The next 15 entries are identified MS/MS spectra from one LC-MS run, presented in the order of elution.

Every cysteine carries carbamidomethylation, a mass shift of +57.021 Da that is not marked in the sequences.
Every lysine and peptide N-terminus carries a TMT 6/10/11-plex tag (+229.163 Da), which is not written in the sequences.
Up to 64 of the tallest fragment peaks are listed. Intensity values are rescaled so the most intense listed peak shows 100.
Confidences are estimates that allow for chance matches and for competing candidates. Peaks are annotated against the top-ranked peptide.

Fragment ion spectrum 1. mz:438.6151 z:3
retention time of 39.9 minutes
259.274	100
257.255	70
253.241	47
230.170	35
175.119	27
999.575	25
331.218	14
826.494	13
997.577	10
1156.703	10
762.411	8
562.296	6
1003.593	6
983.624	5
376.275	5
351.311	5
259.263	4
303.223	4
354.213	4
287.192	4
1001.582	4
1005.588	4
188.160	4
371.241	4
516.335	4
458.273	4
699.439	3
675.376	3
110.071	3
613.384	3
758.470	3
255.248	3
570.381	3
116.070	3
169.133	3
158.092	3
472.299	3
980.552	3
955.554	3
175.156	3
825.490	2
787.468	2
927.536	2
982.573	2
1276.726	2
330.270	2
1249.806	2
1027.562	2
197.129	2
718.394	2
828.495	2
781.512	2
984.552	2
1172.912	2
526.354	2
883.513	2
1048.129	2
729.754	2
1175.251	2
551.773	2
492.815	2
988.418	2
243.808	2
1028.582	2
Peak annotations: 175.119 y1 +R | 371.241 y3 +PV | 458.273 y4 +S | 983.624 y7 +PAK | 331.218 b1 +T | 472.299 b5 2+ | 158.092 y1-NH3 | 354.213 y3-NH3 | 303.223 a1 | 230.170 intact tag
Top candidate: TPAKSPVR, 0.90

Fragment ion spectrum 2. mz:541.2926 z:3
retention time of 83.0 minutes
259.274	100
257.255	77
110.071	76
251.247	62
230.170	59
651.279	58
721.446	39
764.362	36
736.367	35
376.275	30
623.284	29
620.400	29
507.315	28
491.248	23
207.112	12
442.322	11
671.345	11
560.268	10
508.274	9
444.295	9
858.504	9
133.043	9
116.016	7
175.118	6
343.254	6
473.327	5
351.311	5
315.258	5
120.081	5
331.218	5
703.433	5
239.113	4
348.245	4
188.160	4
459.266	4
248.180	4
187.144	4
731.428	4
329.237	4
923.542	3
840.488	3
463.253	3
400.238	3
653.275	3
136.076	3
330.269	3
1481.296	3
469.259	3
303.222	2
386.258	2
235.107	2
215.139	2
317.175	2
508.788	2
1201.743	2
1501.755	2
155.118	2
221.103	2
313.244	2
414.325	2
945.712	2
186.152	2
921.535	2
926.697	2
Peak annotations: 376.275 y1 +K | 507.315 y2 +M | 620.400 y3 +L | 721.446 y4 +T | 858.504 y5 +H | 331.218 b1 +T | 491.248 b2 +C | 651.279 b3 +C | 764.362 b4 +I | 703.433 y4-H2O | 840.488 y5-H2O | 303.222 a1 | 463.253 a2 | 623.284 a3 | 736.367 a4 | 187.144 int. TL-CO | 215.139 int. TL | 221.103 int. HT-H2O | 239.113 int. HT | 110.071 immonium H | 133.043 immonium C(cam) | 230.170 intact tag
Top candidate: TCCIHTLMK, 0.99

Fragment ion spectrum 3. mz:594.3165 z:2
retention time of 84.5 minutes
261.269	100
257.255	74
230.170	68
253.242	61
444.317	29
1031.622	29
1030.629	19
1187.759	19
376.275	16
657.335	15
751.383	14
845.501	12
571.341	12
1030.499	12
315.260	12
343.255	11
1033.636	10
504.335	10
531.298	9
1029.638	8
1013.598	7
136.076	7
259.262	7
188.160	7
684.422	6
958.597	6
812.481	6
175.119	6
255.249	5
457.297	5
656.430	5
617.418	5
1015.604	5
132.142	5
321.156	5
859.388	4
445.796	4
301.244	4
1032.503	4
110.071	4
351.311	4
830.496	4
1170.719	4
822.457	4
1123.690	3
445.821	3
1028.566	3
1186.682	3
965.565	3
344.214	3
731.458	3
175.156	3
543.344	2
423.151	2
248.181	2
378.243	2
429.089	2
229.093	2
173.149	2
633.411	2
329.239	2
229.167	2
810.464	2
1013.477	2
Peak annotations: 175.119 y1 +R | 657.335 y5 | 859.388 y7 +SD | 329.239 b1 +V | 531.298 b3 +SD | 751.383 b5 +YG | 321.156 y2-NH3 | 301.244 a1 | 136.076 immonium Y | 230.170 intact tag
Top candidate: VSDYGVYR, 0.90

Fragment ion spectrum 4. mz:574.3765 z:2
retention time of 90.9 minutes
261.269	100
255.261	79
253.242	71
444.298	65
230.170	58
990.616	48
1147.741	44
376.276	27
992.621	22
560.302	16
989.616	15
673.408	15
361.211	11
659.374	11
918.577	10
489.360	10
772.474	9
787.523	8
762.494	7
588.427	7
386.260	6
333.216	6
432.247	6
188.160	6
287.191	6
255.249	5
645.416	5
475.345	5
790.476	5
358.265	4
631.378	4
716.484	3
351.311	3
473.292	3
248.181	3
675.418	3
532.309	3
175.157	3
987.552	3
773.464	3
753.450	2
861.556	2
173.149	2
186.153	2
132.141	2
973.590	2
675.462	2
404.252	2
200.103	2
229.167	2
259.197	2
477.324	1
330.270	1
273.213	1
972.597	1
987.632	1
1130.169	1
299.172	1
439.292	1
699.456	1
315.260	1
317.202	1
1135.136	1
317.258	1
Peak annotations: 376.276 y1 +K | 475.345 y2 +V | 588.427 y3 +L | 675.462 y4 +S | 762.494 y5 +S | 861.556 y6 +V | 287.191 b1 +G | 386.260 b2 +V | 473.292 b3 +S | 673.408 b5 +SL | 772.474 b6 +V | 259.197 a1 | 358.265 a2 | 645.416 a5 | 1147.741 prec | 230.170 intact tag
Top candidate: GVSSLVK, 0.90

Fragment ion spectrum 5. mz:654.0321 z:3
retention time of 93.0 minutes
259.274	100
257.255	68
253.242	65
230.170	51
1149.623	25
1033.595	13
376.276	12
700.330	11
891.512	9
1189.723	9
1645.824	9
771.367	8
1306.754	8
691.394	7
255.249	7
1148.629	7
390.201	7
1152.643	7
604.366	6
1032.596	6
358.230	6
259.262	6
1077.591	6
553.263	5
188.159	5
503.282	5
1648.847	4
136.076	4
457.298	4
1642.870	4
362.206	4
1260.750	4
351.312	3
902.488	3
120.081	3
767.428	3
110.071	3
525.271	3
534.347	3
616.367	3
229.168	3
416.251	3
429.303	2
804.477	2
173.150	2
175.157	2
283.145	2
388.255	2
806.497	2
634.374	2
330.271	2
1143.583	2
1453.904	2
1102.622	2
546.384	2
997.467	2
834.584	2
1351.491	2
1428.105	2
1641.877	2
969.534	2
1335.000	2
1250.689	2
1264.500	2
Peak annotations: 376.276 y1 +K | 834.584 y3 +TK | 1189.723 y6 +PEE | 1260.750 y7 +A | 390.201 b1 +C | 553.263 b2 +Y | 700.330 b3 +F | 771.367 b4 +A | 997.467 b6 +PE | 362.206 a1 | 525.271 a2 | 120.081 immonium F | 136.076 immonium Y | 230.170 intact tag
Top candidate: CYFAPEETKK, 0.90

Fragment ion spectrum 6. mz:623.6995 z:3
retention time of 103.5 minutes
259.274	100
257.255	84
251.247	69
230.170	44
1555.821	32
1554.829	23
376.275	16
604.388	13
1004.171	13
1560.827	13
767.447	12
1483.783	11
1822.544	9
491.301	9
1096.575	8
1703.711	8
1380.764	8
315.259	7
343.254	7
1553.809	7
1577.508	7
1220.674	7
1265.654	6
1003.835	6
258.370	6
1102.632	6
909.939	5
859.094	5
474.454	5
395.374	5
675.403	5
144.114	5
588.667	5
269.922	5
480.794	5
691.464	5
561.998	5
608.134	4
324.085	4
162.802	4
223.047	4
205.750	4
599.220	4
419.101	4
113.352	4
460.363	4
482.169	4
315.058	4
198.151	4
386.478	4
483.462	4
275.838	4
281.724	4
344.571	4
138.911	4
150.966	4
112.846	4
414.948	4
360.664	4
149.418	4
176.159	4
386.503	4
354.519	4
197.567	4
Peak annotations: 376.275 y1 +K | 491.301 y2 +D | 604.388 y3 +L | 767.447 y4 +Y | 1096.575 y8 | 1102.632 b6 | 230.170 intact tag
Top candidate: WKGGNTYLDK, 0.90

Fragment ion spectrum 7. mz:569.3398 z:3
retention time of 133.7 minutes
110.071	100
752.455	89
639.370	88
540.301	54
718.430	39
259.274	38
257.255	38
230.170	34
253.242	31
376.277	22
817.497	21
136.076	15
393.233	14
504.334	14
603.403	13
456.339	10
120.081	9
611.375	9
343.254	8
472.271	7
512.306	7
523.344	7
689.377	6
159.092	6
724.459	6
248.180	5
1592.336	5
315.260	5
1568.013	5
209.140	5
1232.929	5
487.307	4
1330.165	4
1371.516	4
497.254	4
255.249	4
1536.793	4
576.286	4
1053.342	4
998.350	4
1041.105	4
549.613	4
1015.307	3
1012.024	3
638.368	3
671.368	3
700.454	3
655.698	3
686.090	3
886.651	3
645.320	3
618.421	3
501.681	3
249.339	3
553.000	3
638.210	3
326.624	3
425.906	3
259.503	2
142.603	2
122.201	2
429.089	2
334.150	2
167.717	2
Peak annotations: 376.277 y1 +K | 504.334 y2 +Q | 603.403 y3 +V | 718.430 y4 +D | 817.497 y5 +V | 393.233 b1 +Y | 540.301 b2 +F | 639.370 b3 +V | 752.455 b4 +L | 487.307 y2-NH3 | 512.306 a2 | 611.375 a3 | 724.459 a4 | 110.071 immonium H | 120.081 immonium F | 136.076 immonium Y | 230.170 intact tag
Top candidate: YFVLHVDVQK, 0.99

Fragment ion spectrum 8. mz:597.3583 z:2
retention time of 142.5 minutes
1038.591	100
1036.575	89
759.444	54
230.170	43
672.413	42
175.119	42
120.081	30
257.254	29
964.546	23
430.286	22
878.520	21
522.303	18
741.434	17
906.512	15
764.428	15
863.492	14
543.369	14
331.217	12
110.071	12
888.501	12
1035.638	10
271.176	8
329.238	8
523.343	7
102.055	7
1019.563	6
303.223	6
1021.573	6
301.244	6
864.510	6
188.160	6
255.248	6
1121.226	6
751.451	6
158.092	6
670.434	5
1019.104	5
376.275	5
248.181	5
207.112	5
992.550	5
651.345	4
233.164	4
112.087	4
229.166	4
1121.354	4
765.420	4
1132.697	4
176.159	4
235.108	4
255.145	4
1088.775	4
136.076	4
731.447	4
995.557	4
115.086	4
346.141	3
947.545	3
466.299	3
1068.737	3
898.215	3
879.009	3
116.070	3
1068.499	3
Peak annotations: 175.119 y1 +R | 522.303 y4 +FSL | 651.345 y5 +E | 764.428 y6 +L | 329.238 b1 +V | 430.286 b2 +T | 543.369 b3 +L | 672.413 b4 +E | 906.512 b6 +FS | 158.092 y1-NH3 | 271.176 y2-NH3 | 888.501 b6-H2O | 301.244 a1 | 878.520 a6 | 102.055 immonium E | 112.087 immonium R-NH3 | 120.081 immonium F | 230.170 intact tag
Top candidate: VTLEFSLR, 0.98

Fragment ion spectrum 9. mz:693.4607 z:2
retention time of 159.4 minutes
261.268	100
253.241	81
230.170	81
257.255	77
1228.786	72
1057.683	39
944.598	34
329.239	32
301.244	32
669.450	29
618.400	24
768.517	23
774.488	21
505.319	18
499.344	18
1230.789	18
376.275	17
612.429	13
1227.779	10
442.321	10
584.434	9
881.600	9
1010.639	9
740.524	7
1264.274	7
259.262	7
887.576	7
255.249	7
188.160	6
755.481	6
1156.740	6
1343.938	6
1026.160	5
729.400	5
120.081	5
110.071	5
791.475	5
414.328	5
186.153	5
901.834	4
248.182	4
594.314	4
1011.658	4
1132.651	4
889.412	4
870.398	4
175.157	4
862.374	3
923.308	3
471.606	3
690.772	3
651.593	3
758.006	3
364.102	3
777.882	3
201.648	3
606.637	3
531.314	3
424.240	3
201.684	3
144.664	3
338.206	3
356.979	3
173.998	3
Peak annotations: 376.275 y1 +K | 505.319 y2 +E | 618.400 y3 +L | 774.488 y5 +GV | 887.576 y6 +L | 944.598 y7 +G | 1057.683 y8 +L | 329.239 b1 +V | 442.321 b2 +L | 499.344 b3 +G | 612.429 b4 +L | 669.450 b5 +G | 768.517 b6 +V | 881.600 b7 +L | 1010.639 b8 +E | 301.244 a1 | 414.328 a2 | 584.434 a4 | 740.524 a6 | 230.170 intact tag
Top candidate: VLGLGVLEK, 0.99

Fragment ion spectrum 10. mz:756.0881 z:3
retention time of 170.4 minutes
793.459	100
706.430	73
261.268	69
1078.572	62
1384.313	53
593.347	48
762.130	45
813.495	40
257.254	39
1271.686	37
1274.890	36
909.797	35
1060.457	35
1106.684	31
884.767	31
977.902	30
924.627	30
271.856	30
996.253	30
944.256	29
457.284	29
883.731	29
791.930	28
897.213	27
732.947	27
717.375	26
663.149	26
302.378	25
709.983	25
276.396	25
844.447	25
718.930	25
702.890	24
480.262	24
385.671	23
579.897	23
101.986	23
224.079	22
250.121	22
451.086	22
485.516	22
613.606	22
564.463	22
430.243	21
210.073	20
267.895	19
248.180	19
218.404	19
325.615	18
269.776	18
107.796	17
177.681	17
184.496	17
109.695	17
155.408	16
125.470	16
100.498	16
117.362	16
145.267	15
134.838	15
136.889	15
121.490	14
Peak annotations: 1078.572 y8 | 480.262 b2 +YS | 593.347 b3 +I | 706.430 b4 +L | 793.459 b5 +S
Top candidate: YSILSPNAIPQGFTDGK, 0.90

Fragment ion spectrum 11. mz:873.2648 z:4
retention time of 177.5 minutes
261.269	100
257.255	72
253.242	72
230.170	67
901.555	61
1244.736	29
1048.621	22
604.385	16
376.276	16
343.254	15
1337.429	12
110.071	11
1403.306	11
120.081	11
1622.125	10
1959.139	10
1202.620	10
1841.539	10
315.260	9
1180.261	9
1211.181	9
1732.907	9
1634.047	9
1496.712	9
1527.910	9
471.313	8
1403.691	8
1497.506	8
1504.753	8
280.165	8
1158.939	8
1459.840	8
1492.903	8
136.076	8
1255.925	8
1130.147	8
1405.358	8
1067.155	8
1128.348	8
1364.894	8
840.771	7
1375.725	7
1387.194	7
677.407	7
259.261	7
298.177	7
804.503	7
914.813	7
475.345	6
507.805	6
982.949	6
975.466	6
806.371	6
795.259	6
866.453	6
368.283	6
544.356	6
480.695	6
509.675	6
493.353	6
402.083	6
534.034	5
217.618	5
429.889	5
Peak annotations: 376.276 y1 +K | 475.345 y2 +V | 604.385 y3 +E | 804.503 y5 +SI | 901.555 y6 +P | 1048.621 y7 +F | 1244.736 y9 +PV | 343.254 b1 +L | 471.313 b2 +Q | 1202.620 b9 | 315.260 a1 | 280.165 int. PSI-H2O | 298.177 int. PSI | 120.081 immonium F | 230.170 intact tag
Top candidate: LQMLSGVEDSKLEKPVFPSIEVK, 0.90

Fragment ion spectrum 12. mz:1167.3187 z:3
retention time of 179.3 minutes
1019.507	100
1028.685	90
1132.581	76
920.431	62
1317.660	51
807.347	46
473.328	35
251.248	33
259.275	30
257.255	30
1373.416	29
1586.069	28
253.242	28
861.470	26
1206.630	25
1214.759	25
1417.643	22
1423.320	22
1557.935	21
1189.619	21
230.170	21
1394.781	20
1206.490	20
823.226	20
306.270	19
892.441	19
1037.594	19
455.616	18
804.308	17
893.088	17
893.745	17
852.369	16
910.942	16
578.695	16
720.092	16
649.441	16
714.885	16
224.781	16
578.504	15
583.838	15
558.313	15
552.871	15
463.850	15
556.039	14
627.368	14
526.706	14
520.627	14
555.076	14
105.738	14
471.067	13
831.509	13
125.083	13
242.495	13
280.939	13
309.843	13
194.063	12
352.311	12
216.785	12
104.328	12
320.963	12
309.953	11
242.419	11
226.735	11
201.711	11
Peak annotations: 473.328 y2 +PK | 1028.685 y5 +PTK | 1214.759 y6 +W | 1557.935 y9 +TLE | 807.347 b5 | 920.431 b6 +I | 1019.507 b7 +V | 1132.581 b8 +I | 1317.660 b10 +GQ | 892.441 a6 | 230.170 intact tag
Top candidate: SDCQSIVIGQPTGSLVATLEWPTKPK, 0.90

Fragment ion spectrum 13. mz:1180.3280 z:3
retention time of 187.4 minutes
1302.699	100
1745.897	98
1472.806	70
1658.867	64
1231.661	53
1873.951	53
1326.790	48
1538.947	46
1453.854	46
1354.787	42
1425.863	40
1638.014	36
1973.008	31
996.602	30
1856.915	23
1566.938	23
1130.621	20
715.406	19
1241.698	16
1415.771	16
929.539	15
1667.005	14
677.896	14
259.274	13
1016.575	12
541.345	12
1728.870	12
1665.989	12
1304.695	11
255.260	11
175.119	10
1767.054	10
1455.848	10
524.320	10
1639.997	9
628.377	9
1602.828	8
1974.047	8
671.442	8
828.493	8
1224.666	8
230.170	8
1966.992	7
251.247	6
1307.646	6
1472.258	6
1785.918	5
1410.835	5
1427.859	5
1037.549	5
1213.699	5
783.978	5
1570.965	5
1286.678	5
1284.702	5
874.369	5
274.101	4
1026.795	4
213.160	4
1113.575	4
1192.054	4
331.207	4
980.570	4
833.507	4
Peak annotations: 175.119 y1 +R | 331.207 y3 +GV | 541.345 y5 +PL | 628.377 y6 +S | 715.406 y7 +S | 828.493 y8 +L | 929.539 y9 +T | 1016.575 y10 +S | 1130.621 y11 +N | 1231.661 y12 +T | 1302.699 y13 +A | 1415.771 y14 +I | 1472.806 y15 +G | 1658.867 y17 +GE | 1745.897 y18 +S | 1873.951 y19 +Q | 671.442 b4 | 996.602 b7 +PLD | 1241.698 b10 +SAS | 1354.787 b11 +I | 677.896 b11 2+ | 1453.854 b12 +V | 1566.938 b13 +I | 783.978 b13 2+ | 833.507 b14 2+ +V | 524.320 y5-NH3 | 1728.870 y18-NH3 | 1856.915 y19-NH3 | 1224.666 b10-NH3 | 1326.790 a11 | 1425.863 a12 | 1538.947 a13 | 213.160 int. IV | 274.101 int. DSA | 230.170 intact tag
Top candidate: ATLRPLDSASIVIVQSGEGIATNSTLSSPLGVR, 0.99

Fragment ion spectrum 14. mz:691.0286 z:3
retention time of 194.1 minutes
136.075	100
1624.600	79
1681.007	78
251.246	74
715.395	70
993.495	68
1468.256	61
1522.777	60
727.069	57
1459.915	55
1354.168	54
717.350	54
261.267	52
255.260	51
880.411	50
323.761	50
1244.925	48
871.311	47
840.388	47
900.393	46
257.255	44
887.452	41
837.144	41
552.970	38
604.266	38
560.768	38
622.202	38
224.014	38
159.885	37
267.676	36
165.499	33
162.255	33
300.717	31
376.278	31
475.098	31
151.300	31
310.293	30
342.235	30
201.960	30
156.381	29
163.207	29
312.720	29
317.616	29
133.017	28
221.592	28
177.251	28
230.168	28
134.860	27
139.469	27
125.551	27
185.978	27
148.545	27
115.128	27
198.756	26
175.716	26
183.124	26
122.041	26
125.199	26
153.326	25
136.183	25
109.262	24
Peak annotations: 604.266 y5 | 717.350 y6 +I | 880.411 y7 +Y | 993.495 y8 +L | 715.395 b4 | 136.075 immonium Y | 230.168 intact tag
Top candidate: IWEGYSLLYIEGNER, 0.90

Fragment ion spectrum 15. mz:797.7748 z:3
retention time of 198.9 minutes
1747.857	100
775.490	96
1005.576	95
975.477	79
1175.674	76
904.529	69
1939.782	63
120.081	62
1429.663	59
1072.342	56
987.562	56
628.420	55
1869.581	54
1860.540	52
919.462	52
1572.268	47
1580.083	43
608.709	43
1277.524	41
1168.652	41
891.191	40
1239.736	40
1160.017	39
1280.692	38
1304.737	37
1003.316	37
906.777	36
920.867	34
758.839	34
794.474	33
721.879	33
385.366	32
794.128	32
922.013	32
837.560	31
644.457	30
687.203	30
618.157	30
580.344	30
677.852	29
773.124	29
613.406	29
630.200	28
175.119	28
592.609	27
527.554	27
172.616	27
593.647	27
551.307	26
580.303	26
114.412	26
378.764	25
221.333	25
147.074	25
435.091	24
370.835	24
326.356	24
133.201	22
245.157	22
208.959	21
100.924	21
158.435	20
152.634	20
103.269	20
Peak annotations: 175.119 y1 +R | 975.477 y9 | 628.420 b4 | 775.490 b5 +F | 904.529 b6 +E | 1005.576 b7 +T | 1175.674 b9 +LG | 987.562 b7-H2O | 120.081 immonium F
Top candidate: LLTAFETLGIQTSQGNAIER, 0.90

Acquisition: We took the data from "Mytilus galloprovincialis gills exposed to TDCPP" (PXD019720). Taxonomy: Mytilus galloprovincialis. Gill proteins extracted in urea/thiourea/CHAPS, pooled (4 gills), acetone-precipitated, reduced, alkylated, trypsin-digested, TMT6plex-labelled, high-pH reversed-phase fractionated (8 fractions); nanoLC-MS/MS on an LTQ Orbitrap Elite. Recorded for this sample: run type: fraction series; material: gills; mixed conditions: control, solvent control (acetone) and TDCPP 10 µg/L at 7 and 28 days; extract: high pH reversed-phase peptide fraction; fraction: fraction 7. Enzyme: trypsin. Spectra from LTQ Orbitrap Elite.